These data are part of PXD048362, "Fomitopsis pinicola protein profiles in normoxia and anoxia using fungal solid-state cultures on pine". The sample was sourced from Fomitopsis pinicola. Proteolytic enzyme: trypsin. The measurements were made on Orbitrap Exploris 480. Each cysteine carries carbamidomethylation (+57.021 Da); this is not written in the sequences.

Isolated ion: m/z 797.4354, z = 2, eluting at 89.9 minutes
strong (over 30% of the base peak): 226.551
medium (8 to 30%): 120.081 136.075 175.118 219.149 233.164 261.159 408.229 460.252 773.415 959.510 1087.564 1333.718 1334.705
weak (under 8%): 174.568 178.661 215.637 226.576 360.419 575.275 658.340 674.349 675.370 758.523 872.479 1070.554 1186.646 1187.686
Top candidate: FIFVQSVVVDGLDR
Estimated probability: 99%
Calculated mass: 1592.8562 Da
Precursor mass error: +0.0 ppm
Matched intensity: 56%
Cleavages seen: 10 of 13
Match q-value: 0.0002
Residues the ladder does not order: F1-I2, G11-D13
Ions assigned:
* 175.12 = y1
* 460.25 = y4
* 575.28 = y5
* 674.35 = y6
* 773.42 = y7
* 872.48 = y8
* 959.51 = y9
* 1087.56 = y10
* 1186.65 = y11
* 1333.72 = y12
* 261.16 = b2
* 408.23 = b3
* 1070.55 = y10-NH3
* 233.16 = a2
* 120.08 = imm F